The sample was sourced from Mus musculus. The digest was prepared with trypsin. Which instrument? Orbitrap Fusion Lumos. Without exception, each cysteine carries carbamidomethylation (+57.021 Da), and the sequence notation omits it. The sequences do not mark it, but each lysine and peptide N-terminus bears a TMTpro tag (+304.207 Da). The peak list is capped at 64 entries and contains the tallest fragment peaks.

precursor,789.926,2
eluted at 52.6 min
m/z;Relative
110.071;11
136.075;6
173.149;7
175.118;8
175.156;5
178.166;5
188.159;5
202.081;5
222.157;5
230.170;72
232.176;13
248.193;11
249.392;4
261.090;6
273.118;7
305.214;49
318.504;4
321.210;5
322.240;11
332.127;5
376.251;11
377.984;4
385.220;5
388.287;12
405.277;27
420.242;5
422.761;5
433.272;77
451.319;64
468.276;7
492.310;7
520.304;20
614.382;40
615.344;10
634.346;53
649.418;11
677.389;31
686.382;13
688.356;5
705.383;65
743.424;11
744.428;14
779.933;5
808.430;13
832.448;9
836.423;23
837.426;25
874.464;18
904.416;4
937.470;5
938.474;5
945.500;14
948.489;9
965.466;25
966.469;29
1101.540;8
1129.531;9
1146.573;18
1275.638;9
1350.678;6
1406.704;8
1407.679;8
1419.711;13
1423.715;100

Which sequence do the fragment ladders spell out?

Precursor (2+) at m/z 789.926: neutral mass 1577.837 Da.

Take water plus a proton (19.018) as the start and read the y series from the C-terminus:
y1 451.319: +432.301 = K(+304.21)
y2 614.382: +163.063 = Y
y3 743.424: +129.042 = E
y4 874.464: +131.040 = M
y5 945.500: +71.036 = A
y7 1146.573: +201.073 = a mass that would fit N + S
Last y -> MH+ (whole peptide): 432.27 = Q with the terminal +304.21

Here is the b series, read from the N-terminus and starting from a proton (1.007):
b1 433.272: +432.265 = Q with the terminal +304.21
b2 520.304: +87.032 = S
b3 634.346: +114.042 = N
b4 705.383: +71.037 = A
b5 836.423: +131.040 = M
b6 965.466: +129.043 = E
From the final b ion to the full peptide (MH+, water subtracted): 595.37 = a mass that would fit K(+304.21) + Y

The matched peptide reads QSNAMEYK and has a calculated mass of 1577.837 Da.

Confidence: secure
Assigned peaks:
136.075 imm(Y)
202.081 internal SN
261.090 internal ME
273.118 internal SNA
305.214 cleaved tag
332.127 internal AME
405.277 a1
433.272 b1
451.319 y1
492.310 a2
520.304 b2
614.382 y2
634.346 b3
677.389 a4
688.356 b4-NH3
705.383 b4
743.424 y3
808.430 a5
836.423 b5
837.426 b5 M+1
874.464 y4
937.470 a6
938.474 a6 M+1
945.500 y5
965.466 b6
966.469 b6 M+1
1146.573 y7